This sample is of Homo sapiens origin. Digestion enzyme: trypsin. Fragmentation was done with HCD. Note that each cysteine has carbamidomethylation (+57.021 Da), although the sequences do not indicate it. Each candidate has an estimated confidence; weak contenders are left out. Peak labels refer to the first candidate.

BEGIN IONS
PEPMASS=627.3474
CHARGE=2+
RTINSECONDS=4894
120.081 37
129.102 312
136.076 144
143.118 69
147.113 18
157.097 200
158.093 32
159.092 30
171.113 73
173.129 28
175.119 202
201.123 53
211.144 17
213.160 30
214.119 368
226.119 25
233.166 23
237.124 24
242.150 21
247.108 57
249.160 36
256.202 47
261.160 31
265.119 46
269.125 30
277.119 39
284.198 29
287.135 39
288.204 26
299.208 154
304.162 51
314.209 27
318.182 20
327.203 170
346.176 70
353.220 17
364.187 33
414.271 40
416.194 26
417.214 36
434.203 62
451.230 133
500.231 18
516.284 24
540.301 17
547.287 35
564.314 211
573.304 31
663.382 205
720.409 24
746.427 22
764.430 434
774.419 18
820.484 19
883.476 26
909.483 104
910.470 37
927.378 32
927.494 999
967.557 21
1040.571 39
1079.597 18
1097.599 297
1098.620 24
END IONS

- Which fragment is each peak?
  {"imm. F": 120.081, "a1": 129.102, "imm. Y": 136.076, "int(GI-CO)": 143.118, "b1": 157.097, "y1-NH3": 158.093, "int(GI)": 171.113, "int(TV-CO)": 173.129, "y1": 175.119, "int(TV)": 201.123, "int(VL)": 213.160, "b2": 214.119, "int(LF-CO)": 233.166, "int(YT-CO)": 237.124, "int(YT-H2O)": 247.108, "int(LF)": 261.160, "int(YT)": 265.119, "int(FE)": 277.119, "y2-NH3": 287.135, "a3": 299.208, "y2": 304.162, "int(TVL)": 314.209, "b3": 327.203, "int(YTV-H2O)": 346.176, "int(YTV)": 364.187, "y3-NH3": 434.203, "y3": 451.230, "y9-H2O++": 540.301, "y4-NH3": 547.287, "y4": 564.314, "b5-H2O": 573.304, "y5": 663.382, "y6-H2O": 746.427, "y6": 764.430, "y7-H2O": 909.483, "y7-NH3": 910.470, "y7": 927.494, "y8": 1040.571, "y9": 1097.599}

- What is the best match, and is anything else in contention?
  [Carbamyl]-LGIYTVLFER (prob. 99%)

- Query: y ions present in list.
  y1, y2, y3, y4, y5, y6, y7, y8 and y9.

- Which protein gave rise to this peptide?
  Mitochondrial 2-oxoglutarate/malate carrier protein (SLC25A11, Q02978), residues 99 to 108.

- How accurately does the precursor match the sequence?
  Compared with the calculated m/z (627.3481), the error amounts to -1.1 ppm.